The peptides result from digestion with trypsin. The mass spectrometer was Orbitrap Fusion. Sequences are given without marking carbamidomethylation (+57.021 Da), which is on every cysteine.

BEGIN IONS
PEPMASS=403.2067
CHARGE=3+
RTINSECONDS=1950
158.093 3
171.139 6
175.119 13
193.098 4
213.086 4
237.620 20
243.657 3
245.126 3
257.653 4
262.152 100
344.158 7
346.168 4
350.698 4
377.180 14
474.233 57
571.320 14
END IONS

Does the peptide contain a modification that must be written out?
No reportable modification.

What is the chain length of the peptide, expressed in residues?
11 residues long.

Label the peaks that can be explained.
| m/z | ion |
|---|---|
| 175.119 | y1 |
| 262.152 | y2 |
| 377.180 | y3 |
| 474.233 | y4 |
| 237.620 | y4 2+ |
| 257.653 | b5 2+ |
| 571.320 | b6 |
| 158.093 | y1-NH3 |
| 245.126 | y2-NH3 |
| 213.086 | int(PD) |
| 344.158 | int(TGQG) |

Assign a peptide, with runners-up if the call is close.
1. KVTGQGYPDSR | 0.99

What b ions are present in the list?
b5 and b6.

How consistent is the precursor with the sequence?
The mass error is -0.9 ppm, as the calculated m/z is 403.2070.

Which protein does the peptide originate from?
Glutathione S-transferase family protein (SPO3764, Q5LLZ9, Ruegeria pomeroyi), residues 117 to 127.